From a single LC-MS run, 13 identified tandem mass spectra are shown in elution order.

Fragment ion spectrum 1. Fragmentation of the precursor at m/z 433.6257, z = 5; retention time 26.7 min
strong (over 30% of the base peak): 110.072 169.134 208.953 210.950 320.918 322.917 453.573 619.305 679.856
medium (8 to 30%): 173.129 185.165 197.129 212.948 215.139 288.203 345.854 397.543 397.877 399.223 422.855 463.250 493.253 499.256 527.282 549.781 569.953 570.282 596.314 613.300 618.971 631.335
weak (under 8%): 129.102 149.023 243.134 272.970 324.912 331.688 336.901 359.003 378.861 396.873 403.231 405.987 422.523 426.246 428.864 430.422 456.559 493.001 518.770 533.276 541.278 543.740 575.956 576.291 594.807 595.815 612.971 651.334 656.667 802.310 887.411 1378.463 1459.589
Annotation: {"679.856": "y(13)²⁺", "169.134": "a(2)", "453.573": "y(13)³⁺", "110.072": "H immonium", "619.305": "y(17)³⁺ 13C", "618.971": "y(17)³⁺", "527.282": "y(10)²⁺", "399.223": "y(8)²⁺", "463.250": "y(9)²⁺", "631.335": "y(12)²⁺", "397.877": "y(11)³⁺ 13C", "397.543": "y(11)³⁺", "197.129": "b(2)", "656.667": "y(18)³⁺", "576.291": "y(16)³⁺ 13C", "595.815": "y(11)²⁺", "575.956": "y(16)³⁺", "651.334": "b(6)-H2O", "518.770": "y(10)-NH3²⁺", "426.246": "y(4)", "456.559": "b(12)³⁺"}
Rank 1: PVLEETHPAHQQGASRPGPR
Chance of being right: 0.99

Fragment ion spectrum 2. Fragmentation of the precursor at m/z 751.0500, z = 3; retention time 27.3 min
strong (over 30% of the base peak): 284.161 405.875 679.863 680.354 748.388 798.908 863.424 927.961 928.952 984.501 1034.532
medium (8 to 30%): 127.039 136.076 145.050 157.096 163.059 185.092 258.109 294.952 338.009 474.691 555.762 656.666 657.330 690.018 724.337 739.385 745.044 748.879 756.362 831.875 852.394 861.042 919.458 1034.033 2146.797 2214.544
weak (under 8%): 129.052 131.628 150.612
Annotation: {"984.501": "y(18)²⁺", "679.863": "y(13)²⁺", "927.961": "y(17)²⁺", "863.424": "y(16)²⁺", "748.388": "y(14)²⁺", "284.161": "b(3)", "798.908": "y(15)²⁺", "745.044": "parent-H2O³⁺", "656.666": "y(18)³⁺", "1034.033": "y(19)²⁺", "185.092": "b(2)", "739.385": "y(14)-H2O²⁺", "157.096": "a(2)", "756.362": "b(14)²⁺"}
Rank 1: SPVLEETHPAHQQGASRPGPR
Chance of being right: 0.90

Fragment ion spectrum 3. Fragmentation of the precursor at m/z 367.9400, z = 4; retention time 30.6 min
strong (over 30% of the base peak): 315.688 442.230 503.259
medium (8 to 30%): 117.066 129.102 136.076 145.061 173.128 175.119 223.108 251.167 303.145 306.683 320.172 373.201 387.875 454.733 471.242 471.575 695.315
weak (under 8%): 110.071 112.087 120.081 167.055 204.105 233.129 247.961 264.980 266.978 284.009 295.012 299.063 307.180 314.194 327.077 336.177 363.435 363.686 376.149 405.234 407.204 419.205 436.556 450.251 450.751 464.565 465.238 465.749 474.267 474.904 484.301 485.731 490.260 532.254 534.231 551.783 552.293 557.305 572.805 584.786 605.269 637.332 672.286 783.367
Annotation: {"442.230": "y(10)³⁺", "315.688": "y(5)²⁺", "503.259": "y(8)²⁺", "251.167": "y(4)²⁺", "136.076": "Y immonium", "387.875": "y(9)³⁺", "175.119": "y(1)", "471.575": "y(11)³⁺ 13C", "471.242": "y(11)³⁺", "373.201": "y(6)²⁺", "117.066": "a(2)", "306.683": "y(5)-H2O²⁺", "145.061": "b(2)", "320.172": "int YR", "454.733": "y(7)²⁺", "484.301": "y(4)-NH3", "363.435": "parent-H2O⁴⁺", "363.686": "parent-H2O⁴⁺ 13C", "376.149": "int PYD", "112.087": "R-NH3 immonium", "314.194": "y(2)-NH3", "532.254": "int RPYD", "407.204": "int SYR"}
Rank 1: GSYRPYDEGLRR
Chance of being right: 0.90

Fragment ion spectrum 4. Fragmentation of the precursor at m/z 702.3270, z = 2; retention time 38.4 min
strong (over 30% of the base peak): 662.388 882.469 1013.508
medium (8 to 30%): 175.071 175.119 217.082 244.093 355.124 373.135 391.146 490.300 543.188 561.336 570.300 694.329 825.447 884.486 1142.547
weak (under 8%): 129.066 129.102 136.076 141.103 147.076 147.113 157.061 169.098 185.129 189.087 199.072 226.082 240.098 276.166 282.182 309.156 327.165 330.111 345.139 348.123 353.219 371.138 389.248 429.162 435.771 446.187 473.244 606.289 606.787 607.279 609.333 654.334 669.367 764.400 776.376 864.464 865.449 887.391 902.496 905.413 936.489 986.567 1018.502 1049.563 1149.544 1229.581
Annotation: {"882.469": "y(8)", "1013.508": "y(9)", "662.388": "y(6)", "561.336": "y(5)", "825.447": "y(7)", "217.082": "int SE", "244.093": "b(3)-H2O", "391.146": "b(4)", "373.135": "b(4)-H2O", "490.300": "y(4)", "175.119": "y(1)", "1142.547": "y(10)", "175.071": "b(2)", "1229.581": "y(11)", "199.072": "int SE-H2O", "276.166": "y(2)", "136.076": "Y immonium", "865.449": "y(8)-NH3", "147.076": "a(2)", "606.787": "y(11)-NH3²⁺", "606.289": "y(11)-H2O²⁺", "330.111": "int SEM-H2O", "189.087": "int SE-CO", "864.464": "y(8)-H2O", "389.248": "y(3)", "348.123": "int SEM", "157.061": "b(2)-H2O"}
Rank 1: SSSEMGYTATLTR
Chance of being right: 0.99

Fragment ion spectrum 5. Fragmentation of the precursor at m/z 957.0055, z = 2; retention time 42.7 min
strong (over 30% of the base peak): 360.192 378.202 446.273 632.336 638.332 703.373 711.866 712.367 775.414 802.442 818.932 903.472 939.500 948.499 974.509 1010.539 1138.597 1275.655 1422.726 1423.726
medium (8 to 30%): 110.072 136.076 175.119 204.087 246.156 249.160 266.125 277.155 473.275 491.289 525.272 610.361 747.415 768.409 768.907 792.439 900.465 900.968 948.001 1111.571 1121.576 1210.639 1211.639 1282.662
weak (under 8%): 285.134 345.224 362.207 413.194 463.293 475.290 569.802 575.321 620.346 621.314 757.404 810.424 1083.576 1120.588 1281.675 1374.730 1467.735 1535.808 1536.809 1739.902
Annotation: {"1010.539": "y(10)", "939.500": "y(9)", "1138.597": "y(11)", "703.373": "y(7)", "1275.655": "y(12)", "638.332": "y(12)²⁺", "948.499": "parent-NH3²⁺", "378.202": "b(3)", "802.442": "y(8)", "712.367": "y(13)²⁺ 13C", "818.932": "y(15)²⁺", "711.866": "y(13)²⁺", "775.414": "b(6)", "360.192": "b(3)-H2O", "632.336": "y(6)", "903.472": "b(7)", "1423.726": "y(13) 13C", "446.273": "y(4)", "1422.726": "y(13)", "974.509": "b(8)", "768.907": "y(14)²⁺ 13C", "948.001": "parent-H2O²⁺", "175.119": "y(1)", "277.155": "b(2)", "768.409": "y(14)²⁺", "473.275": "b(4)-H2O", "1111.571": "b(9)", "1211.639": "b(10) 13C", "1210.639": "b(10)", "747.415": "a(6)", "249.160": "a(2)", "1121.576": "y(11)-NH3", "900.968": "y(16)²⁺ 13C", "110.072": "H immonium", "266.125": "int HQ", "246.156": "y(2)", "491.289": "b(4)", "900.465": "y(16)²⁺", "525.272": "int YTLF", "136.076": "Y immonium", "620.346": "b(5)-H2O", "1281.675": "b(11)", "362.207": "int TLF", "1467.735": "b(13)", "285.134": "int FH", "1083.576": "a(9)", "413.194": "int FHQ", "810.424": "y(15)-NH3²⁺", "757.404": "b(6)-H2O", "1120.588": "y(11)-H2O", "1536.809": "y(14) 13C", "463.293": "a(4)", "345.224": "y(3)", "569.802": "y(11)²⁺", "1535.808": "y(14)"}
Rank 1: LYTLFHQAHVAGETVAR
Chance of being right: 0.99

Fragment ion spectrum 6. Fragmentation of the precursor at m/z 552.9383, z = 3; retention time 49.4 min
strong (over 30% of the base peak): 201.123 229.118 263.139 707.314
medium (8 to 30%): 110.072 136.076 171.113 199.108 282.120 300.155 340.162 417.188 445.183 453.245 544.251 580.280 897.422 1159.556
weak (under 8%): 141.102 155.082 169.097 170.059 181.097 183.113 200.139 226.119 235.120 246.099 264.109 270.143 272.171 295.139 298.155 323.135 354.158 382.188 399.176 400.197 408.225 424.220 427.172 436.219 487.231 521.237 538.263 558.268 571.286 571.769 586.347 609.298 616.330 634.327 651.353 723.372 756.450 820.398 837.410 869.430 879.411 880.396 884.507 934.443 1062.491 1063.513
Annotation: {"201.123": "a(2)", "229.118": "b(2)", "263.139": "y(2)", "707.314": "y(6)", "544.251": "y(5)", "136.076": "Y immonium", "580.280": "y(11)²⁺", "340.162": "int PGAN", "282.120": "int GSH", "445.183": "int YGSH", "171.113": "int PT-CO", "300.155": "b(3)", "110.072": "H immonium", "199.108": "int PT", "1159.556": "y(11)", "453.245": "int PGANL", "226.119": "int PGA", "820.398": "y(7)", "538.263": "int PTPGAN", "155.082": "int PG", "400.197": "y(3)", "264.109": "int GSH-H2O", "424.220": "int PTPGA", "141.102": "int AP-CO", "382.188": "y(3)-H2O", "934.443": "y(8)", "169.097": "int AP", "181.097": "int PT-H2O", "571.769": "y(11)-NH3²⁺", "1062.491": "y(10)", "235.120": "int HP", "837.410": "b(9)", "270.143": "int APT", "723.372": "b(8)", "487.231": "y(4)", "354.158": "y(6)²⁺"}
Rank 1: DLAPTPGANLYGSHPF
Chance of being right: 0.99

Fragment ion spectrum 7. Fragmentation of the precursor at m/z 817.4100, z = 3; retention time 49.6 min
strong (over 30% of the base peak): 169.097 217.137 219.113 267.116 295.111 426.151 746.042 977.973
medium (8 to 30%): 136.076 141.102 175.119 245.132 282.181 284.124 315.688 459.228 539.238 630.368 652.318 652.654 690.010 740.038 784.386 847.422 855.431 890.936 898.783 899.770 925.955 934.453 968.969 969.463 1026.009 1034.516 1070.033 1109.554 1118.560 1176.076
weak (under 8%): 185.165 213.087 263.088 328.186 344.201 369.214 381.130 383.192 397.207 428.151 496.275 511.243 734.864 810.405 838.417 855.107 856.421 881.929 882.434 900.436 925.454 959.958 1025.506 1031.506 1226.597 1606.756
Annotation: {"746.042": "y(21)³⁺", "977.973": "y(18)²⁺", "175.119": "y(1)", "284.124": "int DPA", "1118.560": "y(21)²⁺", "136.076": "Y immonium", "969.463": "y(18)-NH3²⁺", "847.422": "y(15)²⁺", "1034.516": "y(19)²⁺", "315.688": "y(5)²⁺", "890.936": "y(16)²⁺", "784.386": "y(22)³⁺", "934.453": "y(17)²⁺", "968.969": "y(18)-H2O²⁺", "630.368": "y(5)", "1070.033": "y(20)²⁺", "282.181": "int PAI", "1026.009": "y(19)-NH3²⁺", "1176.076": "y(22)²⁺", "1109.554": "y(21)-H2O²⁺", "925.955": "y(17)-H2O²⁺ 13C", "882.434": "y(16)-NH3²⁺", "383.192": "b(4)", "369.214": "int PAIS", "496.275": "b(5)", "925.454": "y(17)-H2O²⁺", "397.207": "int DPAI", "810.405": "y(14)-NH3²⁺", "1025.506": "y(19)-H2O²⁺", "838.417": "y(15)-H2O²⁺", "734.864": "y(12)²⁺", "881.929": "y(16)-H2O²⁺"}
Rank 1: VDPAISSSGPAGSYRPYDEGLRR
Chance of being right: 0.99

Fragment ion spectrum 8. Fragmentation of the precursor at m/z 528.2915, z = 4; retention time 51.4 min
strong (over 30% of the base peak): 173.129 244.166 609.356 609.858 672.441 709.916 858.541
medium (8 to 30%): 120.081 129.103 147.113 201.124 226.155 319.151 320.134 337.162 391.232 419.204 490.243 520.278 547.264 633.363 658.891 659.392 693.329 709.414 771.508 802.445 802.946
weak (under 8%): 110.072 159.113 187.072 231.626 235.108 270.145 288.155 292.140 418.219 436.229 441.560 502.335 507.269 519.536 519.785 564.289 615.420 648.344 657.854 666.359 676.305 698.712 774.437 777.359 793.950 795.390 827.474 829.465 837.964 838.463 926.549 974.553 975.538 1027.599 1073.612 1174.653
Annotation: {"173.129": "int TV-CO", "244.166": "y(2)", "609.858": "y(10)²⁺ 13C", "609.356": "y(10)²⁺", "709.916": "y(12)²⁺ 13C", "120.081": "F immonium", "659.392": "y(11)²⁺ 13C", "658.891": "y(11)²⁺", "201.124": "int TV", "709.414": "y(12)²⁺", "419.204": "b(4)-NH3", "320.134": "b(3)-NH3", "802.946": "y(14)²⁺ 13C", "319.151": "b(3)-H2O", "547.264": "b(6)-NH3", "391.232": "y(3)", "337.162": "b(3)", "490.243": "b(5)-NH3", "226.155": "y(2)-H2O", "633.363": "y(5)", "147.113": "y(1)", "129.103": "y(1)-H2O", "802.445": "y(14)²⁺", "520.278": "y(4)", "693.329": "b(7)", "436.229": "b(4)", "838.463": "y(15)²⁺ 13C", "676.305": "b(7)-NH3", "110.072": "H immonium", "418.219": "b(4)-H2O", "564.289": "b(6)", "837.964": "y(15)²⁺", "507.269": "b(5)", "777.359": "b(8)-NH3", "187.072": "int GE"}
Rank 1: QAHVAGETVARPLFLEFPK
Chance of being right: 0.99

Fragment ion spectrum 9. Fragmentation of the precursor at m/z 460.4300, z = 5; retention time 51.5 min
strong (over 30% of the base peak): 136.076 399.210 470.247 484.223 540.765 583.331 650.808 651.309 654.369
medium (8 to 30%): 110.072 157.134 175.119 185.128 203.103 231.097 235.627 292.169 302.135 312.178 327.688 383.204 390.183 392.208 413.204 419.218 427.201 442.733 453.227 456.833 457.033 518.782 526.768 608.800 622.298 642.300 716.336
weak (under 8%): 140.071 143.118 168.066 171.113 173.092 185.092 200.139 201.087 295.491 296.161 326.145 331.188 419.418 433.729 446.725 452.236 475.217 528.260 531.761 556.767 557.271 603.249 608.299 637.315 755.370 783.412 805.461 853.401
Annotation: {"470.247": "y(4)", "484.223": "b(8)²⁺", "651.309": "b(11)²⁺ 13C", "540.765": "b(9)²⁺", "654.369": "y(6)", "136.076": "Y immonium", "650.808": "b(11)²⁺", "399.210": "y(3)", "583.331": "y(5)", "231.097": "int TE", "110.072": "H immonium", "203.103": "int TE-CO", "175.119": "y(1)", "383.204": "y(7)-H2O²⁺", "442.733": "y(8)²⁺", "302.135": "int TEA", "427.201": "b(7)²⁺", "157.134": "int AI-CO", "327.688": "y(6)²⁺", "312.178": "y(2)", "642.300": "b(11)-NH3²⁺", "392.208": "y(7)²⁺", "292.169": "y(5)²⁺", "716.336": "b(6)", "456.833": "parent-NH3⁵⁺", "457.033": "parent-NH3⁵⁺ 13C", "185.128": "int AI", "235.627": "y(4)²⁺", "622.298": "b(10)²⁺", "518.782": "y(10)-H2O²⁺", "326.145": "b(3)", "783.412": "y(7)", "295.491": "y(8)³⁺", "475.217": "b(8)-H2O²⁺", "201.087": "int EA", "143.118": "int GL-CO", "433.729": "y(8)-H2O²⁺", "528.260": "int HYNL", "853.401": "b(7)", "173.092": "int EA-CO", "603.249": "b(5)", "171.113": "int GL", "452.236": "y(4)-H2O", "531.761": "b(9)-H2O²⁺"}
Rank 1: STHYNLHNLYGLTEAIASHR via the M+1 peak
Chance of being right: 0.90

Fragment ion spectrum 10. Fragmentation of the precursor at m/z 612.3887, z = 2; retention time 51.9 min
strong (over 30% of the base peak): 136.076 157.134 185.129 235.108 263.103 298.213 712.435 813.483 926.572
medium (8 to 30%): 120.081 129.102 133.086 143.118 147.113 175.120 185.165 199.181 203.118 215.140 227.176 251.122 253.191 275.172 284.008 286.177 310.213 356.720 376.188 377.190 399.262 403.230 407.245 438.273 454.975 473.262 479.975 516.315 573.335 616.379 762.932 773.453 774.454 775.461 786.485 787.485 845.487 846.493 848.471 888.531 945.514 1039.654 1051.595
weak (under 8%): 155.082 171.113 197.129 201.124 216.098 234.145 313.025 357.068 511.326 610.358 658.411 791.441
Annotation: {"712.435": "y(7)", "813.483": "y(8)", "185.129": "b(2)", "298.213": "b(3)", "157.134": "a(2)", "926.572": "y(9)", "199.181": "int LL-CO", "516.315": "y(5)", "1039.654": "y(10)", "227.176": "int LL", "356.720": "y(7)²⁺", "129.102": "y(1)-H2O", "403.230": "y(4)", "215.140": "int IT", "438.273": "int PVLQ", "407.245": "y(8)²⁺", "310.213": "int PVL", "147.113": "y(1)", "275.172": "y(3)", "197.129": "int PV", "511.326": "y(10)-H2O²⁺"}
Rank 1: ALLITPVLQAGK
Chance of being right: 0.99

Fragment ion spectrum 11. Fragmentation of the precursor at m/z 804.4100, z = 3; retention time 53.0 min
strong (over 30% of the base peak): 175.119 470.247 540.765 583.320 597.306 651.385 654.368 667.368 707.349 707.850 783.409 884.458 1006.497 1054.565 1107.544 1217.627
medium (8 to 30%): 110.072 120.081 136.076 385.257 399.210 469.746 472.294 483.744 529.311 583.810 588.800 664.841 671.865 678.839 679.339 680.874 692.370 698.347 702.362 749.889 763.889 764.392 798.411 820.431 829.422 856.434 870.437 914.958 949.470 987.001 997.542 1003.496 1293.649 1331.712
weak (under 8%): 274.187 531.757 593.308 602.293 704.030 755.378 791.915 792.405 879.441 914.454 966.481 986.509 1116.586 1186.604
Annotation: {"540.765": "b(9)²⁺", "1054.565": "y(10)", "884.458": "y(8)", "597.306": "b(10)²⁺", "470.247": "y(4)", "654.368": "y(6)", "783.409": "y(7)", "1217.627": "y(11)", "707.850": "b(12)²⁺ 13C", "175.119": "y(1)", "707.349": "b(12)²⁺", "110.072": "H immonium", "483.744": "b(8)²⁺", "679.339": "b(11)²⁺ 13C", "399.210": "y(3)", "829.422": "b(7)", "678.839": "b(11)²⁺", "764.392": "b(13)²⁺ 13C", "914.958": "b(16)²⁺ 13C", "136.076": "Y immonium", "997.542": "y(9)", "798.411": "parent-NH3³⁺", "763.889": "b(13)²⁺", "698.347": "b(12)-H2O²⁺", "602.293": "b(5)", "914.454": "b(16)²⁺", "755.378": "b(13)-NH3²⁺", "531.757": "b(9)-H2O²⁺", "986.509": "y(17)²⁺", "966.481": "b(8)"}
Rank 1: LSTHYNLHNLYGLTEAIASHR via the M+1 peak
Chance of being right: 0.90

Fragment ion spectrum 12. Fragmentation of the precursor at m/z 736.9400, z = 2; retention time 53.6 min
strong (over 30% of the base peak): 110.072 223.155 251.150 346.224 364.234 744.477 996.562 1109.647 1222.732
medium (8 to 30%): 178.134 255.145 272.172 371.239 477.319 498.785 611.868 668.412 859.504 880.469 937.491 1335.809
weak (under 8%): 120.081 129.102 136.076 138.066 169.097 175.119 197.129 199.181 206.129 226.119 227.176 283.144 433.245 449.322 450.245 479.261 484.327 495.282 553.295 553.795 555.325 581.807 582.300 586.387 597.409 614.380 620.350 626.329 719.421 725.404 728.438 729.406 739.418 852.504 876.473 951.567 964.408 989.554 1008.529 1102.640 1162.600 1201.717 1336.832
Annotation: {"1222.732": "y(10)", "223.155": "a(2)", "251.150": "b(2)", "996.562": "y(8)", "346.224": "b(3)-H2O", "1109.647": "y(9)", "364.234": "b(3)", "110.072": "H immonium", "744.477": "y(6)", "859.504": "y(7)", "272.172": "y(2)", "477.319": "b(4)", "668.412": "y(11)²⁺", "498.785": "y(8)²⁺", "611.868": "y(10)²⁺", "255.145": "y(2)-NH3", "371.239": "y(3)", "1335.809": "y(11)", "484.327": "y(4)", "597.409": "y(5)", "729.406": "b(6)", "120.081": "F immonium", "175.119": "y(1)", "449.322": "a(4)", "614.380": "b(5)", "1201.717": "b(10)", "1102.640": "b(9)", "199.181": "int IL-CO", "989.554": "b(8)", "555.325": "y(9)²⁺", "227.176": "int IL", "197.129": "int VP", "495.282": "b(8)²⁺", "876.473": "b(7)", "479.261": "int LLHD"}
Rank 1: HILLHDFLLVPR
Chance of being right: 0.99

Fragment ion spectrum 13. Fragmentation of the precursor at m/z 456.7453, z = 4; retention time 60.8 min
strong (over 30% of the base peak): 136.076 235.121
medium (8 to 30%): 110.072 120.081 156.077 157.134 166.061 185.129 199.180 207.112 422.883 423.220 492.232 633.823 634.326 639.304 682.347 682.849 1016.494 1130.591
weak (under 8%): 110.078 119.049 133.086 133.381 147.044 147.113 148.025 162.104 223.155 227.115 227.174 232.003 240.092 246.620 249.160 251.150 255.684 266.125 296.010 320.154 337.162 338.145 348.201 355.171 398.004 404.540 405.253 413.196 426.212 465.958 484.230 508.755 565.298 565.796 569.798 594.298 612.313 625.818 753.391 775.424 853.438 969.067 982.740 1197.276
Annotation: {"136.076": "Y immonium", "235.121": "int PH", "207.112": "a(2)", "110.072": "H immonium", "156.077": "y(1)", "682.849": "y(11)²⁺ 13C", "634.326": "y(10)²⁺ 13C", "185.129": "int AL", "639.304": "y(5)", "157.134": "int AL-CO", "423.220": "y(10)³⁺ 13C", "199.180": "int LL-CO", "422.883": "y(10)³⁺", "492.232": "y(4)", "120.081": "F immonium", "633.823": "y(10)²⁺", "1016.494": "y(8)", "682.347": "y(11)²⁺", "355.171": "y(3)", "251.150": "int HL", "853.438": "y(7)", "227.115": "y(2)", "348.201": "b(6)²⁺", "320.154": "y(5)²⁺", "246.620": "y(4)²⁺", "266.125": "int HQ", "223.155": "int HL-CO", "565.298": "y(9)²⁺", "508.755": "y(8)²⁺", "338.145": "y(3)-NH3", "484.230": "int FHQA", "612.313": "int PHLYT", "413.196": "int FHQ", "337.162": "y(3)-H2O", "227.174": "int LL"}
Rank 1: YALLPHLYTLFHQAH
Chance of being right: 0.99

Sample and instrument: Sample: Homo sapiens. How were the ions fragmented? By HCD.